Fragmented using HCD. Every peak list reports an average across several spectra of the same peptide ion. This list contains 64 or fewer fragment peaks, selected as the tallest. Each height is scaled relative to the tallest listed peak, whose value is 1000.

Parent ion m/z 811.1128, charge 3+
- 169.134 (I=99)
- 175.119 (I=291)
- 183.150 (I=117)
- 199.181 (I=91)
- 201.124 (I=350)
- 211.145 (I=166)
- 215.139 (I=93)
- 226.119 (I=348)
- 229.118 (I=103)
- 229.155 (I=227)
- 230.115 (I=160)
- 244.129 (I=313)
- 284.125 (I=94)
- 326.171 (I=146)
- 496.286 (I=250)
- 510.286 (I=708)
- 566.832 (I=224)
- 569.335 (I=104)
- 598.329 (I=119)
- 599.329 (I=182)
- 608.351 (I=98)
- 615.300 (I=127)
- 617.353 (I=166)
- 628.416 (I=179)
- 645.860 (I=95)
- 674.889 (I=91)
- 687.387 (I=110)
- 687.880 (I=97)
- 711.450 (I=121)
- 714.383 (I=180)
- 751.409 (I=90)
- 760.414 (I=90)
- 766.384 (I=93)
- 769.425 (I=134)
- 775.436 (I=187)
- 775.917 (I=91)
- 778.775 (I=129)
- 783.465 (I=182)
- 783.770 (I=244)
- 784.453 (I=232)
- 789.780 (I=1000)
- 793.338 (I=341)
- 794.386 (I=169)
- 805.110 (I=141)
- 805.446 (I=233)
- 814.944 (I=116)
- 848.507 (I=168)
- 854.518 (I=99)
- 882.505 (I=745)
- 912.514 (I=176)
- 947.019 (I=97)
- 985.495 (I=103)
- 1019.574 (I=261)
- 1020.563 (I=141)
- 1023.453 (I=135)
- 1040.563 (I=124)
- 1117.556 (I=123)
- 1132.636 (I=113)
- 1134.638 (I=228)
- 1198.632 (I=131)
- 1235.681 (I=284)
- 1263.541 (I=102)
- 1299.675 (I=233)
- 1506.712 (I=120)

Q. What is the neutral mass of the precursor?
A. Multiplying (m/z − 1.00728) by 3 gives a neutral mass of 2430.317 Da.

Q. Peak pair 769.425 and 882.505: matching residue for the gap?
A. The gap amounts to 113.080; the matching residue is leucine or isoleucine (L/I) at residue mass 113.084.

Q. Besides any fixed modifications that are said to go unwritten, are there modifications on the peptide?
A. Yes, record oxidation on M16.

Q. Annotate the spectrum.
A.
175.119,y1
199.181,a2
510.286,b9++
566.832,b10++
569.335,b5
608.351,b11-H2O++
617.353,b11++
628.416,y5
645.860,b12++
687.387,b13-H2O++
687.880,b13-NH3++
711.450,y6-CH4SO
751.409,b7-H2O
760.414,b14++
769.425,b7
775.436,y6
789.780,p-CH4SO+++
805.110,p-H2O+++
805.446,p-NH3+++
848.507,y7-CH4SO
854.518,a8
882.505,b8
912.514,y7
1019.574,b9
1020.563,b9 iso1
1040.563,y8
1132.636,b10
1134.638,y10-CH4SO
1198.632,y10
1235.681,y11-CH4SO
1299.675,y11

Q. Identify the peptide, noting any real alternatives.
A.
* LIARDEALHLTGTQHM(+15.99)LNLLR - 99%

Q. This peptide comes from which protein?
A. Ribonucleoside-diphosphate reductase 1 subunit beta (nrdB, P69924), residues 234 to 254.

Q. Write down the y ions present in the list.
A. y1, y5, y6, y7, y8, y10 and y11.

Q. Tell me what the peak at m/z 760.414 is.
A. What appears at m/z 760.414 is b14++, namely the first 14 residues (LIARDEALHLTGTQ), charge 2+.

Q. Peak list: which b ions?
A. b5, b7, b8, b9, b10, b11, b12 and b14.